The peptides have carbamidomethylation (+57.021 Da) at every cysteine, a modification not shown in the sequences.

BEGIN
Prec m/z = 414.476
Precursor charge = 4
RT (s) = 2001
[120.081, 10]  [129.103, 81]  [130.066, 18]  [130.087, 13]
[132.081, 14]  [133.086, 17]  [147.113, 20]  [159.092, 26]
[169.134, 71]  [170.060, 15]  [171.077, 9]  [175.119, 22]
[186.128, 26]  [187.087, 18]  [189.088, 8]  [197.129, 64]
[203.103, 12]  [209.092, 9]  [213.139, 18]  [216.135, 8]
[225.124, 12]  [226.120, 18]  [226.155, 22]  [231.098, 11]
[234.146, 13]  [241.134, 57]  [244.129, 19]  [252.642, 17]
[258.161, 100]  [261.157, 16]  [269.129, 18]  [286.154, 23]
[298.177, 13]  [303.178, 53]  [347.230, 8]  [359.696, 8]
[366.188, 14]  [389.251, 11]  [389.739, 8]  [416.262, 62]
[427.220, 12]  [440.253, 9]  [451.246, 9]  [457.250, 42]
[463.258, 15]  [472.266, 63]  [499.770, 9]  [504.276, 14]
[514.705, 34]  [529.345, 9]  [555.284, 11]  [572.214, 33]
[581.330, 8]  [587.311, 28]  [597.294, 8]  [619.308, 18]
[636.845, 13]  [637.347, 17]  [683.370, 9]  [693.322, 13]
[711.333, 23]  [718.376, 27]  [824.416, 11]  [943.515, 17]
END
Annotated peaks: 129.103 [y1-H2O] | 130.087 [y1-NH3] | 147.113 [y1] | 159.092 [imm(W)] | 244.129 [y2-NH3] | 252.642 [y4²⁺] | 258.161 [a2] | 261.157 [y2] | 286.154 [b2] | 298.177 [int. PVT] | 359.696 [y6²⁺] | 389.251 [y3] | 427.220 [int. PVTE] | 440.253 [int. PKVD] | 457.250 [y12³⁺] | 463.258 [y8-H2O²⁺] | 472.266 [y8²⁺] | 504.276 [y4] | 587.311 [y10²⁺] | 619.308 [y5] | 636.845 [y11²⁺] | 637.347 [y11²⁺ iso1] | 683.370 [int. PKVDDK] | 718.376 [y6] | 943.515 [y8]
First choice: WVPVTEPKVDDKNK
Estimated confidence: very strong, 99%
Modified residues: none; Monoisotopic mass: 1653.8726 Da; Bonds covered: 10 of 13; Residues whose order the peaks leave open: W1-V2, T5-E6, P7-K8

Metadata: The biological material was derived from Homo sapiens. Protease used: trypsin. Fragmentation mode: HCD.